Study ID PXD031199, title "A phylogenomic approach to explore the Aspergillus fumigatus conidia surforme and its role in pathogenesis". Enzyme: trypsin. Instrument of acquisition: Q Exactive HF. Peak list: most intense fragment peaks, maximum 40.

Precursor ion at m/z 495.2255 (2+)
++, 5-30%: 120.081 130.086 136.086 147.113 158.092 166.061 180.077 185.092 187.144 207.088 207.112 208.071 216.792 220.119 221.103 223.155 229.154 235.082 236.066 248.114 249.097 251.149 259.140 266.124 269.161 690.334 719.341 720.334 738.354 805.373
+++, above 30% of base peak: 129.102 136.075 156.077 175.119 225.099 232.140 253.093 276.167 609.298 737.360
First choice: DHQGFETR - high
Mods: none | Formula: C41H60N14O15 | Matched intensity: 48% | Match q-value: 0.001 | Precursor neutral mass: 988.436 Da
Annotation:
  175.119 y1
  276.167 y2
  609.298 y5
  737.360 y6
  253.093 b2
  158.092 y1-NH3
  259.140 y2-NH3
  719.341 y6-H2O
  720.334 y6-NH3
  235.082 b2-H2O
  225.099 a2
  266.124 internal HQ
  120.081 Imm-F